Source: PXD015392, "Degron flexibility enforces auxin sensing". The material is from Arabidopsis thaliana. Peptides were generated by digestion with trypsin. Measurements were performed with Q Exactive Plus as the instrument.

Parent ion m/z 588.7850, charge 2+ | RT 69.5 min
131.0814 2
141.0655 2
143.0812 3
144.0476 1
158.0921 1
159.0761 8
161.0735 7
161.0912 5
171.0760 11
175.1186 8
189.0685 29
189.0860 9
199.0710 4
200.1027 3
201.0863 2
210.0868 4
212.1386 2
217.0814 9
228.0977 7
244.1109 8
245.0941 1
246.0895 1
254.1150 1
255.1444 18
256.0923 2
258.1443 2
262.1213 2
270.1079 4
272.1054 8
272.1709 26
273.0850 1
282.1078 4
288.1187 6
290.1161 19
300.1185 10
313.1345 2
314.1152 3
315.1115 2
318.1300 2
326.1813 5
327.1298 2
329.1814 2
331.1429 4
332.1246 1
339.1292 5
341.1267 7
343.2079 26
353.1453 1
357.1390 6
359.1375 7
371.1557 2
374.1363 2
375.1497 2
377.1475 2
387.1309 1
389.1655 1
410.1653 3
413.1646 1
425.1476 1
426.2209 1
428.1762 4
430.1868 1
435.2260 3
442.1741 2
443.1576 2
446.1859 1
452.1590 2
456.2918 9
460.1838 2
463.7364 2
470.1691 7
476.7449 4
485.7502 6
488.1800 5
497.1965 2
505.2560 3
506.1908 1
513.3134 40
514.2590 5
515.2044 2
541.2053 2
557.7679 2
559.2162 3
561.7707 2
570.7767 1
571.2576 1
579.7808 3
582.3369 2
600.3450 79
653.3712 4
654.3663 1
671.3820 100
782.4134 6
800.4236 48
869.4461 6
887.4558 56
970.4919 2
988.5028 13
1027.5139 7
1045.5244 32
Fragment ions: 175.1186 is y1 +R; 272.1709 is y2 +P; 343.2079 is y3 +A; 456.2918 is y4 +L; 513.3134 is y5 +G; 600.3450 is y6 +S; 671.3820 is y7 +A; 800.4236 is y8 +E; 887.4558 is y9 +S; 988.5028 is y10 +T; 1045.5244 is y11 +G; 189.0685 is b2 +MG; 290.1161 is b3 +T; 377.1475 is b4 +S; 506.1908 is b5 +E; 158.0921 is y1-NH3; 255.1444 is y2-NH3; 326.1813 is y3-NH3; 582.3369 is y6-H2O; 653.3712 is y7-H2O; 782.4134 is y8-H2O; 869.4461 is y9-H2O; 435.2260 is y9-H2O++; 970.4919 is y10-H2O; 485.7502 is y10-H2O++; 1027.5139 is y11-H2O; 514.2590 is y11-H2O++; 272.1054 is b3-H2O; 359.1375 is b4-H2O; 488.1800 is b5-H2O; 559.2162 is b6-H2O; 161.0735 is a2; 262.1213 is a3; 579.7808 is parent-H2O++; 131.0814 is GT-CO internal; 141.0655 is GT-H2O internal; 159.0761 is GT internal; 161.0912 is TS-CO internal; 171.0760 is TS-H2O internal; 189.0860 is TS internal; 199.0710 is SE-H2O internal; 201.0863 is EA internal; 217.0814 is SE internal; 258.1443 is SGL internal; 270.1079 is SEA-H2O internal; 288.1187 is SEA internal; 300.1185 is TSE-H2O internal; 318.1300 is TSE internal; 329.1814 is ASGL internal; 375.1497 is GTSE internal; 389.1655 is TSEA internal
Peptide candidates:
1. MGTSEASGLAPR (near certain, 99%)
Mods: none | Monoisotopic mass: 1175.5605 Da | Precursor error: -4.3 ppm | Order not shown by the fragments: none